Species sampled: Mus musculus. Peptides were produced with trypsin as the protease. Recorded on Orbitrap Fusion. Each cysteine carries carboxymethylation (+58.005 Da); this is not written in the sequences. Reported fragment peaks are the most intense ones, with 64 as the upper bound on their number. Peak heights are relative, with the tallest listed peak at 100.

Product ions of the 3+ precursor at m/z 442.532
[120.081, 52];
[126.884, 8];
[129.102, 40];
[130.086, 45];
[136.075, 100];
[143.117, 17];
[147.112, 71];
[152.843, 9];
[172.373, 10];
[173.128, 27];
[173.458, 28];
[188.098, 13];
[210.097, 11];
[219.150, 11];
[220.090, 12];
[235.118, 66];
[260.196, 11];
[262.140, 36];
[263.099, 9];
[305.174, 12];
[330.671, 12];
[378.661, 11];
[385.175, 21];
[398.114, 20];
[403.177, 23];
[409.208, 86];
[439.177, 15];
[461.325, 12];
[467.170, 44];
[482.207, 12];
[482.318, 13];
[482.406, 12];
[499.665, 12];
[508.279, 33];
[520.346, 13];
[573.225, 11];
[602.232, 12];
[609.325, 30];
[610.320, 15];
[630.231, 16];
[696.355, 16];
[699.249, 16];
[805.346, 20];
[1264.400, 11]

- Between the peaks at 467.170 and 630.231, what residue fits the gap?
  The match is tyrosine (Y): gap 163.061, residue mass 163.063.

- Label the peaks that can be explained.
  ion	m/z
y1	147.112
y2	262.140
y3	409.208
y4	508.279
y5	609.325
y6	696.355
b2	235.118
b4	467.170
b5	630.231
y1-H2O	129.102
y1-NH3	130.086
b6-H2O	699.249
a4	439.177
imm. F	120.081
imm. Y	136.075

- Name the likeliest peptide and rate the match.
  - PHACYSTVFDK (near certain)

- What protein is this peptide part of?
  Albumin (ALB, P02769, Bos taurus), residues 389 to 399.

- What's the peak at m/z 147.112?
  The peak at m/z 147.112 is the ion y1, which here means the last residue (K), charge 1+.

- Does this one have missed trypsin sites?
  No, none.

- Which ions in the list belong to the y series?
  y1, y2, y3, y4, y5 and y6.